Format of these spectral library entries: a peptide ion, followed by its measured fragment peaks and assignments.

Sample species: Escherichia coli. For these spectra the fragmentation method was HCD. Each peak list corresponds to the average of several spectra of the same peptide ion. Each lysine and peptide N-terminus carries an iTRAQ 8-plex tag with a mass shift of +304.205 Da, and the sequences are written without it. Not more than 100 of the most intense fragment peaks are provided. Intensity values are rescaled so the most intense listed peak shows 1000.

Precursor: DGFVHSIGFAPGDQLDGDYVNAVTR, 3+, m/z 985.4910
pico 101.072 intens. 117 (Q immonium)
pico 110.072 intens. 1000 (H immonium)
pico 131.090 intens. 36
pico 136.076 intens. 135 (Y immonium)
pico 139.087 intens. 142
pico 141.094 intens. 57
pico 141.103 intens. 131
pico 143.101 intens. 177
pico 143.111 intens. 30
pico 145.101 intens. 157
pico 145.111 intens. 92
pico 147.109 intens. 164
pico 149.117 intens. 72
pico 155.082 intens. 41 (int PG)
pico 157.098 intens. 62
pico 159.093 intens. 40
pico 159.105 intens. 41
pico 160.088 intens. 62
pico 161.112 intens. 67
pico 163.099 intens. 111
pico 163.112 intens. 123
pico 165.118 intens. 36
pico 166.103 intens. 202
pico 169.134 intens. 32
pico 175.120 intens. 236 (y_1)
pico 176.115 intens. 50
pico 183.150 intens. 25
pico 197.129 intens. 36
pico 201.125 intens. 65 (int SI)
pico 201.184 intens. 408
pico 203.184 intens. 143
pico 205.191 intens. 160
pico 211.145 intens. 45
pico 219.195 intens. 334
pico 221.195 intens. 105
pico 223.202 intens. 83
pico 225.099 intens. 43 (int HS)
pico 226.119 intens. 24 (int APG)
pico 244.094 intens. 96 (int DQ)
pico 259.094 intens. 73
pico 270.109 intens. 173 (int PGD)
pico 276.167 intens. 47 (y_2)
pico 287.135 intens. 63
pico 305.210 intens. 144 (whole tag)
pico 323.221 intens. 202
pico 336.131 intens. 131
pico 337.153 intens. 64
pico 358.213 intens. 36 (y_3-NH3)
pico 370.174 intens. 36
pico 398.170 intens. 135 (int PGDQ)
pico 419.244 intens. 32
pico 420.238 intens. 192 (b_1)
pico 430.733 intens. 406 (b_5 2+)
pico 434.253 intens. 92
pico 451.251 intens. 41
pico 451.317 intens. 212
pico 452.178 intens. 95
pico 460.251 intens. 73
pico 465.244 intens. 302 (b_6-H2O 2+)
pico 474.250 intens. 548 (b_6 2+)
pico 517.295 intens. 33
pico 521.787 intens. 103 (b_7-H2O 2+)
pico 530.790 intens. 32 (b_7 2+)
pico 546.270 intens. 101 (y_10-H2O 2+)
pico 550.297 intens. 63 (b_8-H2O 2+)
pico 559.303 intens. 448 (b_8 2+)
pico 565.292 intens. 45
pico 618.842 intens. 206
pico 624.331 intens. 296 (b_3)
pico 632.839 intens. 101 (b_9 2+)
pico 651.349 intens. 83
pico 668.354 intens. 101 (b_10 2+)
pico 678.379 intens. 166
pico 693.339 intens. 90
pico 695.403 intens. 41 (a_4)
pico 723.401 intens. 401 (b_4)
pico 764.370 intens. 65
pico 810.393 intens. 98 (y_15 2+)
pico 822.451 intens. 232 (y_7)
pico 860.461 intens. 141 (b_5)
pico 947.492 intens. 45 (b_6)
pico 949.497 intens. 41
pico 987.576 intens. 130
pico 994.500 intens. 388 (y_9)
pico 1109.529 intens. 272 (y_10)
pico 1222.597 intens. 110 (y_11)
pico 1264.658 intens. 77 (b_9)
pico 1333.637 intens. 61 (y_12-NH3)
pico 1335.683 intens. 101 (b_10)
pico 1350.674 intens. 113 (y_12)
pico 1522.694 intens. 77 (y_14)
pico 1619.780 intens. 313 (y_15)
pico 1621.744 intens. 105
pico 1690.792 intens. 32 (y_16)
Chance of being right: 99%

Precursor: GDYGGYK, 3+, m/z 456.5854
pico 100.077 intens. 13
pico 101.072 intens. 31
pico 101.089 intens. 14
pico 102.056 intens. 28
pico 104.054 intens. 13
pico 107.050 intens. 22
pico 110.072 intens. 141
pico 129.103 intens. 32
pico 130.087 intens. 35
pico 133.091 intens. 14
pico 136.077 intens. 1000 (Y immonium)
pico 139.087 intens. 62
pico 141.094 intens. 40
pico 141.104 intens. 47
pico 143.101 intens. 71
pico 145.101 intens. 75
pico 145.111 intens. 48
pico 147.109 intens. 66
pico 149.118 intens. 47
pico 153.110 intens. 150
pico 157.098 intens. 44
pico 158.082 intens. 48
pico 158.094 intens. 18
pico 159.105 intens. 31
pico 160.088 intens. 44
pico 160.100 intens. 28
pico 161.112 intens. 45
pico 162.096 intens. 50
pico 163.099 intens. 217
pico 163.112 intens. 55
pico 165.101 intens. 13
pico 165.119 intens. 67
pico 166.103 intens. 254
pico 174.630 intens. 15
pico 175.120 intens. 93
pico 183.078 intens. 15
pico 187.092 intens. 22
pico 187.128 intens. 15
pico 188.112 intens. 17
pico 193.098 intens. 73
pico 201.184 intens. 259
pico 203.123 intens. 36
pico 203.185 intens. 72
pico 205.123 intens. 34
pico 205.192 intens. 83
pico 215.122 intens. 33
pico 219.195 intens. 197
pico 221.092 intens. 20
pico 221.196 intens. 49
pico 223.202 intens. 63
pico 233.133 intens. 13
pico 237.089 intens. 18
pico 245.094 intens. 13
pico 247.073 intens. 41
pico 247.111 intens. 26
pico 259.095 intens. 23
pico 263.105 intens. 21
pico 273.088 intens. 64
pico 276.100 intens. 16
pico 278.181 intens. 16
pico 291.099 intens. 18
pico 293.666 intens. 25
pico 304.096 intens. 21
pico 305.211 intens. 86 (whole tag)
pico 307.664 intens. 38
pico 307.696 intens. 18 (y_2 2+)
pico 323.222 intens. 64
pico 330.111 intens. 27
pico 362.234 intens. 64 (b_1)
pico 374.233 intens. 18
pico 386.743 intens. 19
pico 404.282 intens. 20
pico 405.275 intens. 23
pico 418.296 intens. 17
pico 440.281 intens. 30
pico 450.314 intens. 16
pico 451.319 intens. 329 (y_1)
pico 461.303 intens. 20
pico 465.243 intens. 15
pico 476.263 intens. 15
pico 477.262 intens. 343 (b_2)
pico 494.292 intens. 37
pico 498.345 intens. 13
pico 522.353 intens. 16
pico 534.314 intens. 39
pico 548.338 intens. 14
pico 557.830 intens. 15
pico 562.358 intens. 13
pico 600.345 intens. 15
pico 612.340 intens. 15 (a_3)
pico 614.382 intens. 19 (y_2)
pico 615.377 intens. 17
pico 640.320 intens. 23 (b_3)
pico 671.403 intens. 18 (y_3)
pico 697.349 intens. 42 (b_4)
pico 710.417 intens. 17 (y_4-H2O)
pico 726.377 intens. 12 (a_5)
pico 728.430 intens. 18 (y_4)
pico 754.372 intens. 79 (b_5)
pico 755.364 intens. 24 (b_5 13C)
Chance of being right: 99%